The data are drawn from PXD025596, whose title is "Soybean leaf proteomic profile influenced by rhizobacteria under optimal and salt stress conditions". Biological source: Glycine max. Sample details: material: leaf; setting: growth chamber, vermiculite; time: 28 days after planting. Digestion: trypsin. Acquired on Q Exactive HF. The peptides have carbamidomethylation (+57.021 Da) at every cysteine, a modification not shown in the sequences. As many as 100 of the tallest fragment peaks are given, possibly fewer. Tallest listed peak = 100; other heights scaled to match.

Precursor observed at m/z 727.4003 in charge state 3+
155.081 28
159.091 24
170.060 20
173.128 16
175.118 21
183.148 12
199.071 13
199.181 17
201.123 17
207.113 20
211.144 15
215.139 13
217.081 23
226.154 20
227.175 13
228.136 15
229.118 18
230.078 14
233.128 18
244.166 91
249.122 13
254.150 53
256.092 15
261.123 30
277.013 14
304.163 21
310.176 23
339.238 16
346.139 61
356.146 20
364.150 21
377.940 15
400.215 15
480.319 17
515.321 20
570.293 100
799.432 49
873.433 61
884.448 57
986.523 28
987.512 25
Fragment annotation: 155.081 b2; 226.154 a3; 244.166 y2; 254.150 b3; 339.238 y3-H2O; 480.319 b5; 515.321 y5; 873.433 y8; 986.523 y9
What it could be: {"GPVLLSDSIQALLNDETGLPK": "90%"}
Mods: none
Theoretical neutral mass: 2179.1736 Da
Precursor mass error: +2.5 ppm
Bond coverage: 7 of 20
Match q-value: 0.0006
Taxon: Glycine max